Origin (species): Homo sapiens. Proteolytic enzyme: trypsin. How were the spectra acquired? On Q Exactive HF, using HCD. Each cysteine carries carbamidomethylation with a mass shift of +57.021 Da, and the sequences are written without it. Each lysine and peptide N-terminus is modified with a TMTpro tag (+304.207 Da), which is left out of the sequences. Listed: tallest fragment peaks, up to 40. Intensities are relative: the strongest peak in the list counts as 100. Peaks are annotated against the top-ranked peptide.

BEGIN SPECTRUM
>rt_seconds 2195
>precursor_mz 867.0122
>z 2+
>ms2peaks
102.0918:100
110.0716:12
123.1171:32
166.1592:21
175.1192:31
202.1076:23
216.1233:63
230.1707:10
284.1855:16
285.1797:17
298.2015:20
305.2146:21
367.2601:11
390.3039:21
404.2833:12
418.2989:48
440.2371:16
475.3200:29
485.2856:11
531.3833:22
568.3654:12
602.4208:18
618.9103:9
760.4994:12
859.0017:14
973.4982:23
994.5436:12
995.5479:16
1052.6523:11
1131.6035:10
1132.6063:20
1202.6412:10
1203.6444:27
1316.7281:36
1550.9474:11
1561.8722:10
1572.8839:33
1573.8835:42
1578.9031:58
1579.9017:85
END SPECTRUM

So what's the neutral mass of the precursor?
1732.010 Da, found by subtracting 1.00728 from the m/z and multiplying the difference by 2.

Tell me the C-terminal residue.
That is arginine (R).

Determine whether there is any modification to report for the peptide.
The answer is no.

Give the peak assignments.
ion	m/z
imm H	110.0716
y1+	175.1192
cleaved tag	305.2146
a1+	390.3039
b1+	418.2989
y3+	440.2371
b2+	531.3833
b3+	602.4208
y8+	994.5436
y9+	1131.6035
y10+	1202.6412

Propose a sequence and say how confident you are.
IIAHAQLLEQHR
Confidence in the match: firm